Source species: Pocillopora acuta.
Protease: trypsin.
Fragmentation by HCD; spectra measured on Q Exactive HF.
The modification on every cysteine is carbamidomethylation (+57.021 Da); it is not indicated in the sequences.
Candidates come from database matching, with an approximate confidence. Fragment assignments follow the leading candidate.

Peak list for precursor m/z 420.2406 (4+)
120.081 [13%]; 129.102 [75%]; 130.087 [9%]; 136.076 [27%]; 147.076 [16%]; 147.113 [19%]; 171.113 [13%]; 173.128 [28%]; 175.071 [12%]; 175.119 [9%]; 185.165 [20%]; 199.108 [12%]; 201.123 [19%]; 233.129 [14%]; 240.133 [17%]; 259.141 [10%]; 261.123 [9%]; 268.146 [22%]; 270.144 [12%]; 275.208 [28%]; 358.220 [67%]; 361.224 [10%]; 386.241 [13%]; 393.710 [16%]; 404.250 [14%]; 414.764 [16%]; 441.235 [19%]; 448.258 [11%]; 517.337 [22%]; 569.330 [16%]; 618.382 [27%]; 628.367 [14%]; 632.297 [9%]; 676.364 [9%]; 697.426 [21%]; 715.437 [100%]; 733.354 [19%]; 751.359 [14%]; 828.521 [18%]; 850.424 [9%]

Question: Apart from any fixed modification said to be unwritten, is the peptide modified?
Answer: Modifications to report: none.

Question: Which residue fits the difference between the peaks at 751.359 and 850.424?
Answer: Observed 99.065, residue mass 99.068, matched to valine (V).

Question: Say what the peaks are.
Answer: 147.11 = y1 | 275.21 = y2 | 404.25 = y3 | 517.34 = y4 | 618.38 = y5 | 715.44 = y6 | 358.22 = y6(2+) | 828.52 = y7 | 414.76 = y7(2+) | 175.07 = b2 | 751.36 = b7 | 850.42 = b8 | 129.10 = y1-H2O | 130.09 = y1-NH3 | 386.24 = y3-H2O | 697.43 = y6-H2O | 632.30 = b6-H2O | 733.35 = b7-H2O | 147.08 = a2 | 171.11 = PT-CO internal | 173.13 = TV-CO internal | 199.11 = PT internal | 201.12 = TV internal | 233.13 = PY-CO internal | 261.12 = PY internal | 441.24 = PTLE internal | 569.33 = PTLEK internal | 136.08 = Y immonium

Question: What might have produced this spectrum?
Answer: SSKPYSTVLPTLEKK (confidence 0.99)

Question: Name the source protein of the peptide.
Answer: VWFA domain-containing protein (PMEA_00009234, A0AAU9WQ06, Pocillopora meandrina), residues 143 to 157.

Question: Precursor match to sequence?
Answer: We calculate m/z 420.2410, so the error is -0.9 ppm.

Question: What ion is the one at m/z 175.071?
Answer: m/z 175.071 is due to b2, that is, the first 2 residues (SS), charge 1+.